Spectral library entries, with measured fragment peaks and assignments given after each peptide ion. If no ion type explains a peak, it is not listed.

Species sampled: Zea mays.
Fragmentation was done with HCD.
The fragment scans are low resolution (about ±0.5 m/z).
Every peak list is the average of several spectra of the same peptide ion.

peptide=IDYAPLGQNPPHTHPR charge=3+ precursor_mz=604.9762
136.0 782 imm. Y
157.1 868 y1-18
175.1 198 y1
201.1 104 a2
211.2 140 b2-18
229.1 221 b2
272.2 225 y2
392.3 255 b3
409.4 125 y3
451.2 297 y12^3
478.3 111 y8^2
493.4 150 y4-17
510.4 196 y4
571.0 261 y10^2
627.5 139 y11^2
676.1 782 y12^2
711.6 149 y13^2
744.5 250 y6
745.5 81 y6 isotope
841.6 784 y7
842.5 326 y7 isotope
954.5 999 b9-18
1140.7 140 y10
Assignment confidence: 99%

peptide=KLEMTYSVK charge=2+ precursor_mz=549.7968
130.1 590 y1-17
147.2 965 y1
224.2 133 b2-18
225.2 214 b2-17
242.2 147 b2
246.2 226 y2
333.3 394 y3
353.3 120 b3-18
371.2 121 b3
496.4 235 y4
597.4 224 y5
598.4 111 y5 isotope
728.5 359 y6
766.4 106 b6
835.5 188 b7-18
836.5 246 b7-17
837.5 126 b7-17 isotope
839.4 178 y7-18
853.5 151 b7
857.5 999 y7
935.6 116 b8-17
953.6 118 y8-17
970.6 801 y8
Assignment confidence: 99%